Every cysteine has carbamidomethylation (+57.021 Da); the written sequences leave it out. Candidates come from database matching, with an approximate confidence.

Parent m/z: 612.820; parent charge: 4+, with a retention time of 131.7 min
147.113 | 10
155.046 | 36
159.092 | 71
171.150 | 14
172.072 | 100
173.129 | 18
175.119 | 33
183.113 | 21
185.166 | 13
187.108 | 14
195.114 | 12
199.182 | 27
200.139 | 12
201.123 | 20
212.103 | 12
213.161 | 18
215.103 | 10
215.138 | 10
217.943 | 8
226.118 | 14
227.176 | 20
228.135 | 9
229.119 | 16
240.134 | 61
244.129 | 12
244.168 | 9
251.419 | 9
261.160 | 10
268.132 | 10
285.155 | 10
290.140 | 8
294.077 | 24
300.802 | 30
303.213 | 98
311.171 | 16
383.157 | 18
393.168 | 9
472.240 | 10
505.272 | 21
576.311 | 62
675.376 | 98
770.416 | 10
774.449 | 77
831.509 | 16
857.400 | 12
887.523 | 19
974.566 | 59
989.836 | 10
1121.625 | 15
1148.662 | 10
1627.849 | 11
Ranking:
- GNLDVDKLNGDWFSIVVASDKR, probability 0.99
Modifications: none
Calculated mass: 2447.2445 Da
Cleavages seen: 11 of 21
Stretches of unproven order: G1-N2, D4-W12, S19-D20
Peak assignments:
147.113 | 10 [none]
155.046 | 36 [b2-NH3]
159.092 | 71 [W immonium]
171.150 | 14 [none]
172.072 | 100 [b2]
173.129 | 18 [internal SI-CO]
175.119 | 33 [y1]
183.113 | 21 [internal SI-H2O]
185.166 | 13 [internal IV-CO]
187.108 | 14 [internal DV-CO]
195.114 | 12 [none]
199.182 | 27 [none]
200.139 | 12 [internal NL-CO]
201.123 | 20 [internal SI]
212.103 | 12 [none]
213.161 | 18 [internal IV]
215.103 | 10 [internal DV]
215.138 | 10 [none]
217.943 | 8 [none]
226.118 | 14 [none]
227.176 | 20 [none]
228.135 | 9 [internal NL]
229.119 | 16 [internal LD]
240.134 | 61 [none]
244.129 | 12 [internal DK]
244.168 | 9 [none]
251.419 | 9 [none]
261.160 | 10 [none]
268.132 | 10 [b3-NH3]
285.155 | 10 [b3]
290.140 | 8 [none]
294.077 | 24 [none]
300.802 | 30 [none]
303.213 | 98 [y2]
311.171 | 16 [none]
383.157 | 18 [b4-NH3]
393.168 | 9 [none]
472.240 | 10 [none]
505.272 | 21 [y4]
576.311 | 62 [y5]
675.376 | 98 [y6]
770.416 | 10 [none]
774.449 | 77 [y7]
831.509 | 16 [none]
857.400 | 12 [none]
887.523 | 19 [y8]
974.566 | 59 [y9]
989.836 | 10 [none]
1121.625 | 15 [y10]
1148.662 | 10 [none]
1627.849 | 11 [none]

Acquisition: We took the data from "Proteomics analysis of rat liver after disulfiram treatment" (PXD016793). The sample was prepared from Rattus norvegicus. The study asks how long-term dietary disulfiram changes the liver proteome in relation to its anti-obesity effects. Male Sprague-Dawley rats were fed standard diet alone or supplemented with a low or high dose of disulfiram for 12 weeks (8 per group). Livers were analysed by label-free proteomics. Experimental condition: strain: Sprague-Dawley; material: liver; treatment: none (standard diet alone); dose: 0 mg/kg body weight; medium: standard diet; time: 12 weeks. Digestion of the proteins employed trypsin. MS2 spectra: HCD, acquired on Q Exactive.